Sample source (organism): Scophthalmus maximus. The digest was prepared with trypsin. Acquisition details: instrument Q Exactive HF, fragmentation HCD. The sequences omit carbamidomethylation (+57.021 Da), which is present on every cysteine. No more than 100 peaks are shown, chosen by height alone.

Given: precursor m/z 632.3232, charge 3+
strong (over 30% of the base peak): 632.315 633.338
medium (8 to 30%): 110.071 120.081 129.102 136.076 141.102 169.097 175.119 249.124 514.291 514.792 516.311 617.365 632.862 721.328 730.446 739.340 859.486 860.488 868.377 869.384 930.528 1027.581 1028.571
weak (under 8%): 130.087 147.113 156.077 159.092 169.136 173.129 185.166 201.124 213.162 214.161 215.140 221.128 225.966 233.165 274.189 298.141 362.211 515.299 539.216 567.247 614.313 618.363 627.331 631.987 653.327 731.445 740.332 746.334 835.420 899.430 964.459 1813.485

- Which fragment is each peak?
  b9 868.377
y9^2+ 514.291
y7 859.486
y5 617.365
y6 730.446
b8-H2O 721.328
y9 1027.581
immonium H 110.071
y8 930.528
y9^2+ isotope 514.792
y1 175.119
internal-PA 169.097
internal-PA-CO 141.102
b9 isotope 869.384
b8 739.340
y7 isotope 860.488
y4 516.311
internal-SL-CO 173.129
internal-EPA 298.141
y5 isotope 618.363
b6 539.216
internal-SL 201.124
internal-LT 215.140
y6 isotope 731.445
internal-LV-CO 185.166
y2 274.189
internal-LV 213.162

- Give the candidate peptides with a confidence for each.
  GSDHAASLEPAELTELVR
Reliability: confident, 99%

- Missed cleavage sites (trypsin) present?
  None.